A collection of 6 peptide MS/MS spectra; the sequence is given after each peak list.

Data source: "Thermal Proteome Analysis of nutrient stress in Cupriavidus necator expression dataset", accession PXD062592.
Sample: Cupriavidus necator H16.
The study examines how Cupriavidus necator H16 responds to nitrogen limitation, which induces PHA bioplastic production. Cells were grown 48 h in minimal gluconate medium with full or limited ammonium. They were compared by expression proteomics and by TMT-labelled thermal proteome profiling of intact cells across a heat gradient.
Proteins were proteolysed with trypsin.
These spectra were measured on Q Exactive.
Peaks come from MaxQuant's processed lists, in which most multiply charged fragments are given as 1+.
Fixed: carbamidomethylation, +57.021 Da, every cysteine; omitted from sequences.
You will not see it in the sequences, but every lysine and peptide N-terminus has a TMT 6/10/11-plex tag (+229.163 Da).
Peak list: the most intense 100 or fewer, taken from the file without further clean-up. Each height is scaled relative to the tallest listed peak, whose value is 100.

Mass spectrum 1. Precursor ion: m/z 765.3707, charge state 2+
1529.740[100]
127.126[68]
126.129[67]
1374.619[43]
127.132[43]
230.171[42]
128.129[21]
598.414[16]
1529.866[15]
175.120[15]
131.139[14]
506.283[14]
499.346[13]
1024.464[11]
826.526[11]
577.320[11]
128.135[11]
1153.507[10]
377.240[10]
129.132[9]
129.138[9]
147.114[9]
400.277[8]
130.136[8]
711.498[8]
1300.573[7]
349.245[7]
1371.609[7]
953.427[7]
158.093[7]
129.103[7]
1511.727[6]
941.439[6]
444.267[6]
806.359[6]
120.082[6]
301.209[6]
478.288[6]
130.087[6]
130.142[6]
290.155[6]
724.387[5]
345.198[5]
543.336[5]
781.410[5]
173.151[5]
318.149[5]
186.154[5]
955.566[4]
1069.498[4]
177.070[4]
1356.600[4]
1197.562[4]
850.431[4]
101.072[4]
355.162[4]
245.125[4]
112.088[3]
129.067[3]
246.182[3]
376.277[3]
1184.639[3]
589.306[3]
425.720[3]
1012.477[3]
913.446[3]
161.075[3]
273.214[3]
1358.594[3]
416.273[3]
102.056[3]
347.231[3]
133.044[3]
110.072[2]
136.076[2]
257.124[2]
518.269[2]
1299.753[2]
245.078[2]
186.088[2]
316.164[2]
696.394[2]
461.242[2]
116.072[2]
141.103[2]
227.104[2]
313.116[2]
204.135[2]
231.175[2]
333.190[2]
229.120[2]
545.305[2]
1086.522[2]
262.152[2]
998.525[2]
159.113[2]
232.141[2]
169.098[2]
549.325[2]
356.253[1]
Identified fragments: {"175.120": "y(1) +R", "262.152": "y(2) +S", "333.190": "y(3) +A", "518.269": "y(5) +GQ", "589.306": "y(6) +A", "806.359": "y(8) +GC", "953.427": "y(9) +F", "1024.464": "y(10) +A", "1153.507": "y(11) +E", "377.240": "b(1) +F", "506.283": "b(2) +E", "577.320": "b(3) +A", "724.387": "b(4) +F", "781.410": "b(5) +G", "941.439": "b(6) +C", "1012.477": "b(7) +A", "1069.498": "b(8) +G", "1197.562": "b(9) +Q", "158.093": "y(1)-NH3", "245.125": "y(2)-NH3", "316.164": "y(3)-NH3", "349.245": "a(1)", "478.288": "a(2)", "549.325": "a(3)", "696.394": "a(4)", "913.446": "a(6)", "1529.740": "precursor", "257.124": "int. AGQ", "101.072": "imm. Q", "102.056": "imm. E", "112.088": "imm. R-NH3", "120.082": "imm. F", "133.044": "imm. C(cam)", "230.171": "tag ion", "126.129": "reporter ion", "127.126": "reporter ion", "127.132": "reporter ion", "128.129": "reporter ion", "128.135": "reporter ion", "129.132": "reporter ion", "129.138": "reporter ion", "130.136": "reporter ion", "130.142": "reporter ion", "131.139": "reporter ion", "231.175": "tag ion iso1"}
Proposed peptide: FEAFGCAGQASR [99%]
Modifications: only the fixed ones
Calculated mass: 1528.7296 Da
Explained intensity: 67%
Backbone bonds with an ion: 11 of 11
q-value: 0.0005
Measured neutral mass: 1528.727 Da

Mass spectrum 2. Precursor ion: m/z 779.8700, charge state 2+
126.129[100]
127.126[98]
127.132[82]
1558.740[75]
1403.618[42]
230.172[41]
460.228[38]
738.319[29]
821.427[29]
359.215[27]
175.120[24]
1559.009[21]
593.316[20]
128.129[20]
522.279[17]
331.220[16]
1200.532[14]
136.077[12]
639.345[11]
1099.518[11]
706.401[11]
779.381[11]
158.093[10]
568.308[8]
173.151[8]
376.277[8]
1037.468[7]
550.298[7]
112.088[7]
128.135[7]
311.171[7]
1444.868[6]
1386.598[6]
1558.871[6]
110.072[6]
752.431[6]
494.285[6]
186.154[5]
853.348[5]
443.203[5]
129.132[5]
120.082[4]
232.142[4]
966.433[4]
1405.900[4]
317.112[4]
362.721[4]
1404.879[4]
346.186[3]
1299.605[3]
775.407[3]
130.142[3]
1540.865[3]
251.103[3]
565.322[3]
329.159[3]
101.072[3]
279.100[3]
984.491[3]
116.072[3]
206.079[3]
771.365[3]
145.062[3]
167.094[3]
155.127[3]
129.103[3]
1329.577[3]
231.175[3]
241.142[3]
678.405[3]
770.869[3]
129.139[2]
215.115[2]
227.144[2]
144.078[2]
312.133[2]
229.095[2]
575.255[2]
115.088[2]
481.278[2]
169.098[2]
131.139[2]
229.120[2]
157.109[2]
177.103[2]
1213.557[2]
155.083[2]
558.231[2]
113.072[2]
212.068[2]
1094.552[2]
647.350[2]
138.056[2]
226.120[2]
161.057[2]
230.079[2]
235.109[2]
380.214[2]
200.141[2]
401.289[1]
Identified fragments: {"175.120": "y(1) +R", "232.142": "y(2) +G", "346.186": "y(3) +N", "460.228": "y(4) +N", "575.255": "y(5) +D", "738.319": "y(6) +Y", "853.348": "y(7) +D", "966.433": "y(8) +I", "1037.468": "y(9) +A", "1200.532": "y(10) +Y", "359.215": "b(1) +E", "522.279": "b(2) +Y", "593.316": "b(3) +A", "706.401": "b(4) +I", "821.427": "b(5) +D", "984.491": "b(6) +Y", "1099.518": "b(7) +D", "1213.557": "b(8) +N", "157.109": "y(1)-H2O", "158.093": "y(1)-NH3", "215.115": "y(2)-NH3", "329.159": "y(3)-NH3", "443.203": "y(4)-NH3", "558.231": "y(5)-NH3", "331.220": "a(1)", "494.285": "a(2)", "565.322": "a(3)", "678.405": "a(4)", "770.869": "precursor-H2O++", "771.365": "precursor-NH3++", "1558.740": "precursor", "229.095": "int. NN", "229.120": "int. ID", "230.079": "int. DN", "235.109": "int. YA", "251.103": "int. DY-CO", "279.100": "int. DY", "112.088": "imm. R-NH3", "136.077": "imm. Y", "230.172": "tag ion", "126.129": "reporter ion", "127.126": "reporter ion", "127.132": "reporter ion", "128.129": "reporter ion", "128.135": "reporter ion", "129.132": "reporter ion", "129.139": "reporter ion", "130.142": "reporter ion", "131.139": "reporter ion", "231.175": "tag ion iso1"}
Proposed peptide: EYAIDYDNNGR [99%]
Modifications: only the fixed ones
Calculated mass: 1557.7262 Da
Explained intensity: 76%
Backbone bonds with an ion: 10 of 10
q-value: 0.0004
Measured neutral mass: 1557.725 Da

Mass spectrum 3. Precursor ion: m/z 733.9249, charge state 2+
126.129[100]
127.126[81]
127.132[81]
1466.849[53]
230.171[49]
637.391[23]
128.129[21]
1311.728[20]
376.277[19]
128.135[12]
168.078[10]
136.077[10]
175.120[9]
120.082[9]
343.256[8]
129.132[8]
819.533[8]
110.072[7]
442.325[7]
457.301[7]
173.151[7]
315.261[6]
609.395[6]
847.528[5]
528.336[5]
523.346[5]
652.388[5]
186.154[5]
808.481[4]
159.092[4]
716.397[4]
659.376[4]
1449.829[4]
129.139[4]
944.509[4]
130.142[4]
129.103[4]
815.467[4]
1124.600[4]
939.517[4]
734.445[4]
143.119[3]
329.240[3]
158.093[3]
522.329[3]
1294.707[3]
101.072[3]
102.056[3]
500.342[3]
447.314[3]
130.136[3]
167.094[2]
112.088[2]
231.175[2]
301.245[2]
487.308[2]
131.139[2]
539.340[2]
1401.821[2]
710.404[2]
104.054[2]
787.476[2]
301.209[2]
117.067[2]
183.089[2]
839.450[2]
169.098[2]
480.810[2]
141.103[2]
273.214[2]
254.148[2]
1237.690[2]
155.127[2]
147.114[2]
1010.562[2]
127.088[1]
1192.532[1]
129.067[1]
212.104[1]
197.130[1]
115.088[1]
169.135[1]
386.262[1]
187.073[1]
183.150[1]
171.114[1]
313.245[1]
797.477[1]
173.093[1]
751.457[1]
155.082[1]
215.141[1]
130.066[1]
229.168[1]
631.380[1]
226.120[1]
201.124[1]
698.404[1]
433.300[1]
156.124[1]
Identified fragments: {"376.277": "y(1) +K", "523.346": "y(2) +F", "652.388": "y(3) +E", "751.457": "y(4) +V", "808.481": "y(5) +G", "939.517": "y(6) +M", "1010.562": "y(7) +A", "1124.600": "y(8) +N", "343.256": "b(1) +L", "457.301": "b(2) +N", "528.336": "b(3) +A", "659.376": "b(4) +M", "716.397": "b(5) +G", "815.467": "b(6) +V", "944.509": "b(7) +E", "315.261": "a(1)", "500.342": "a(3)", "631.380": "a(4)", "787.476": "a(6)", "1466.849": "precursor", "102.056": "imm. E", "104.054": "imm. M", "120.082": "imm. F", "230.171": "tag ion", "126.129": "reporter ion", "127.126": "reporter ion", "127.132": "reporter ion", "128.129": "reporter ion", "128.135": "reporter ion", "129.132": "reporter ion", "129.139": "reporter ion", "130.136": "reporter ion", "130.142": "reporter ion", "131.139": "reporter ion", "231.175": "tag ion iso1"}
Proposed peptide: LNAMGVEFK [99%]
Modifications: only the fixed ones
Calculated mass: 1465.8369 Da
Explained intensity: 70%
Backbone bonds with an ion: 8 of 8
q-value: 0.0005
Measured neutral mass: 1465.835 Da

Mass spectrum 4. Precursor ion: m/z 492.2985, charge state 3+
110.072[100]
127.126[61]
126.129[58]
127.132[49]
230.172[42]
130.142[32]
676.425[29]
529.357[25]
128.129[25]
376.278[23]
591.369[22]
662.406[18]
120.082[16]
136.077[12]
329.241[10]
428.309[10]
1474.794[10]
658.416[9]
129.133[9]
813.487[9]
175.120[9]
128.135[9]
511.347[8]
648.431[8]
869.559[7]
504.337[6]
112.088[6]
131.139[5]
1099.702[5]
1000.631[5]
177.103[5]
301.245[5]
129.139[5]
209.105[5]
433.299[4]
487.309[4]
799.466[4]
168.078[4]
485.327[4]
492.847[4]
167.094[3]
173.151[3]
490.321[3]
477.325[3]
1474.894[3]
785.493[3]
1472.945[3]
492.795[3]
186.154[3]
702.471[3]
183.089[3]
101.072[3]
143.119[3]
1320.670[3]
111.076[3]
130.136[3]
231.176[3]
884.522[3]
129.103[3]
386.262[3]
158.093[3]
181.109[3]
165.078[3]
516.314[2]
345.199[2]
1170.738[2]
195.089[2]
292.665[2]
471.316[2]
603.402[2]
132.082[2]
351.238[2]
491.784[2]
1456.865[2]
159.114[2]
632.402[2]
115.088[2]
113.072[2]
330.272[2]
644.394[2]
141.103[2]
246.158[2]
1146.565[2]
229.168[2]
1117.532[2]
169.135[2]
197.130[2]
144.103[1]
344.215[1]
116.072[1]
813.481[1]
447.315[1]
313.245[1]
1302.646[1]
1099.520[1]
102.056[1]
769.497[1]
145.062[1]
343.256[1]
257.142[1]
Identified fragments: {"376.278": "y(1) +K", "504.337": "y(2) +Q", "591.369": "y(3) +S", "662.406": "y(4) +A", "799.466": "y(5) +H", "329.241": "b(1) +V", "428.309": "b(2) +V", "529.357": "b(3) +T", "676.425": "b(4) +F", "813.481": "b(5) +H", "884.522": "b(6) +A", "487.309": "y(2)-NH3", "644.394": "y(4)-H2O", "511.347": "b(3)-H2O", "658.416": "b(4)-H2O", "301.245": "a(1)", "648.431": "a(4)", "785.493": "a(5)", "1474.894": "precursor", "181.109": "int. HA-CO", "209.105": "int. HA", "101.072": "imm. Q", "110.072": "imm. H", "120.082": "imm. F", "230.172": "tag ion", "126.129": "reporter ion", "127.126": "reporter ion", "127.132": "reporter ion", "128.129": "reporter ion", "128.135": "reporter ion", "129.133": "reporter ion", "129.139": "reporter ion", "130.136": "reporter ion", "130.142": "reporter ion", "131.139": "reporter ion", "111.076": "imm. H iso1", "231.176": "tag ion iso1"}
Proposed peptide: VVTFHASQK [99%]
Modifications: only the fixed ones
Calculated mass: 1473.8709 Da
Explained intensity: 77%
Backbone bonds with an ion: 8 of 8
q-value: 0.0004
Measured neutral mass: 1473.874 Da

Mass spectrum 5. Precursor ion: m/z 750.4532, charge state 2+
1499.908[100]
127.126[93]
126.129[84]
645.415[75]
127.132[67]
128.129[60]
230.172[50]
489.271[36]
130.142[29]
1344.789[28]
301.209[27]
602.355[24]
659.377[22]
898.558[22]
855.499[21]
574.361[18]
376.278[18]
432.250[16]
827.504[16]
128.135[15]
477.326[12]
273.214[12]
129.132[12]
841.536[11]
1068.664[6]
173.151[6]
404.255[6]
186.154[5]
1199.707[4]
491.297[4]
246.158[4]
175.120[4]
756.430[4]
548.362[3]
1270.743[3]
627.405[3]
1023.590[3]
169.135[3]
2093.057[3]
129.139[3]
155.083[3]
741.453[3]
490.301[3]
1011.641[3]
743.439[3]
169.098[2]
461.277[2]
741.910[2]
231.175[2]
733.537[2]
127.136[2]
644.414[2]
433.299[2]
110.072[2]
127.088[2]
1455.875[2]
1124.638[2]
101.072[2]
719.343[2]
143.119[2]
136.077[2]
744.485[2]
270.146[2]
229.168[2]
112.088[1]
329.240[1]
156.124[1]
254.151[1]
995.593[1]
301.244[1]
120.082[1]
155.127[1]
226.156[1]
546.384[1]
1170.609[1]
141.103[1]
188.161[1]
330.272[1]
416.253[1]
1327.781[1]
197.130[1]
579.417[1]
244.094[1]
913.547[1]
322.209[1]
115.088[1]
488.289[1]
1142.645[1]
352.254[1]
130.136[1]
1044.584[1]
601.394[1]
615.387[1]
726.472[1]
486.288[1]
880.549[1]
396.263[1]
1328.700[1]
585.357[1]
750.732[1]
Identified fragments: {"376.278": "y(1) +K", "477.326": "y(2) +T", "548.362": "y(3) +A", "645.415": "y(4) +P", "744.485": "y(5) +V", "841.536": "y(6) +P", "898.558": "y(7) +G", "1011.641": "y(8) +I", "1068.664": "y(9) +G", "1199.707": "y(10) +M", "301.209": "b(1) +A", "432.250": "b(2) +M", "489.271": "b(3) +G", "602.355": "b(4) +I", "659.377": "b(5) +G", "756.430": "b(6) +P", "855.499": "b(7) +V", "1023.590": "b(9) +PA", "1124.638": "b(10) +T", "627.405": "y(4)-H2O", "726.472": "y(5)-H2O", "880.549": "y(7)-H2O", "273.214": "a(1)", "404.255": "a(2)", "461.277": "a(3)", "574.361": "a(4)", "827.504": "a(7)", "995.593": "a(9)", "741.453": "precursor-H2O++", "1499.908": "precursor", "127.088": "int. GP-CO", "141.103": "int. PA-CO", "155.083": "int. GP", "169.098": "int. PA", "169.135": "int. PV-CO", "197.130": "int. PV", "254.151": "int. GPV", "270.146": "int. PAT", "230.172": "tag ion", "126.129": "reporter ion", "127.126": "reporter ion", "127.132": "reporter ion", "127.136": "reporter ion", "128.129": "reporter ion", "128.135": "reporter ion", "129.132": "reporter ion", "129.139": "reporter ion", "130.136": "reporter ion", "130.142": "reporter ion", "231.175": "tag ion iso1"}
Proposed peptide: AMGIGPVPATK [99%]
Modifications: only the fixed ones
Calculated mass: 1498.8947 Da
Explained intensity: 89%
Backbone bonds with an ion: 10 of 10
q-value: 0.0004
Measured neutral mass: 1498.892 Da

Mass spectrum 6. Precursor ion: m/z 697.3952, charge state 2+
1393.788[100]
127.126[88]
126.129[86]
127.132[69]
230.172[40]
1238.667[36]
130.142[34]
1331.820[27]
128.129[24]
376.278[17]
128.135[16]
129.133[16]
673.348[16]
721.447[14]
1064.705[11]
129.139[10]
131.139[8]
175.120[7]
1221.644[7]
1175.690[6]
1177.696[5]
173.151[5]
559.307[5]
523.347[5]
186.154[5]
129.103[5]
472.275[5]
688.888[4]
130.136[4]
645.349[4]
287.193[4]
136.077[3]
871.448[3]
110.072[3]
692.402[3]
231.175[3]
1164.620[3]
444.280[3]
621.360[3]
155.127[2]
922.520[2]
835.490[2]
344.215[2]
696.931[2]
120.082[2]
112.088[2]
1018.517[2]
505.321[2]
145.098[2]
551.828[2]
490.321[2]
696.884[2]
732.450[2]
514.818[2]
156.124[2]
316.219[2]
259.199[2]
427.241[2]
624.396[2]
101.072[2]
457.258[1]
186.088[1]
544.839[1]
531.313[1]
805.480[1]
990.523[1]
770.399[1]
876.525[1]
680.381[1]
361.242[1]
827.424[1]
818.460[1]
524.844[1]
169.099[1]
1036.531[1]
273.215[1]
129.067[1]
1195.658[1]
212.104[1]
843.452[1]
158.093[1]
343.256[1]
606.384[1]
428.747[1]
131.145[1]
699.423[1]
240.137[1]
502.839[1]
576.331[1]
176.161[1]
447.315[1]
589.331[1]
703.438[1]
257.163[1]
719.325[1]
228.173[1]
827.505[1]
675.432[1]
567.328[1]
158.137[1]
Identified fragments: {"376.278": "y(1) +K", "523.347": "y(2) +F", "624.396": "y(3) +T", "721.447": "y(4) +P", "835.490": "y(5) +N", "922.520": "y(6) +S", "287.193": "b(1) +G", "344.215": "b(2) +G", "472.275": "b(3) +Q", "559.307": "b(4) +S", "673.348": "b(5) +N", "770.399": "b(6) +P", "871.448": "b(7) +T", "1018.517": "b(8) +F", "606.384": "y(3)-H2O", "703.438": "y(4)-H2O", "818.460": "y(5)-NH3", "259.199": "a(1)", "316.219": "a(2)", "444.280": "a(3)", "531.313": "a(4)", "843.452": "a(7)", "990.523": "a(8)", "688.888": "precursor-NH3++", "1393.788": "precursor", "101.072": "imm. Q", "120.082": "imm. F", "230.172": "tag ion", "126.129": "reporter ion", "127.126": "reporter ion", "127.132": "reporter ion", "128.129": "reporter ion", "128.135": "reporter ion", "129.133": "reporter ion", "129.139": "reporter ion", "130.136": "reporter ion", "130.142": "reporter ion", "131.139": "reporter ion", "131.145": "reporter ion", "231.175": "tag ion iso1"}
Proposed peptide: GGQSNPTFK [99%]
Modifications: only the fixed ones
Calculated mass: 1392.7767 Da
Explained intensity: 76%
Backbone bonds with an ion: 8 of 8
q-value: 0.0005
Measured neutral mass: 1392.776 Da